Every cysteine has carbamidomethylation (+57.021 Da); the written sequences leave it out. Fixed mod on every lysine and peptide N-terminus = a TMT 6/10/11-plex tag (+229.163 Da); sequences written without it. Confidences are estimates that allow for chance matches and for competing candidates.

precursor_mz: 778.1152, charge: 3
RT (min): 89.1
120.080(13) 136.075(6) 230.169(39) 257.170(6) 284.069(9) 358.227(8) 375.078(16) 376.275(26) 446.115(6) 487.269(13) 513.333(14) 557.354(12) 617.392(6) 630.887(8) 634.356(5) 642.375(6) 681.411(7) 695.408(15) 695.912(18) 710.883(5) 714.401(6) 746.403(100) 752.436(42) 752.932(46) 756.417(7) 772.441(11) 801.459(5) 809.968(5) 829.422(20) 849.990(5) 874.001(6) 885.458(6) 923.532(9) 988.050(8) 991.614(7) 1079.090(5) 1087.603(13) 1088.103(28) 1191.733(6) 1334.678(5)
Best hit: QEVQDLQASLKEEK
Est. probability: 99%
Modified residues: only the fixed ones
Calculated mass: 2331.3254 Da
Share of listed intensity explained: 34%
Measured neutral mass: 2331.324 Da
Peak labels:
* 230.17 = whole tag
* 376.28 = y1
* 829.42 = b5
* 695.91 = y8^2
* 487.27 = b2
* 772.44 = p-NH3^3
* 923.53 = y12^2
* 988.05 = y13^2
* 358.23 = b1
* 991.61 = y4
* 874.00 = y11^2
* 714.40 = b4
* 1191.73 = y6
* 849.99 = b11^2
* 801.46 = y10-NH3^2
* 634.36 = y3
* 809.97 = y10^2

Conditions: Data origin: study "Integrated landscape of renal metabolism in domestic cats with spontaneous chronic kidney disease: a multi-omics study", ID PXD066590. The biological source of the sample is Felis catus. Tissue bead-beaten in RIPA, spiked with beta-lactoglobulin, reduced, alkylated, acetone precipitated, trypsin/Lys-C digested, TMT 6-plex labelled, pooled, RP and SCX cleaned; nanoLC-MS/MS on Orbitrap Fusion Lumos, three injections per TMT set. Recorded for this sample: material: kidney cortex. The proteins underwent trypsin digestion. Mass spectrometer: Orbitrap Fusion Lumos.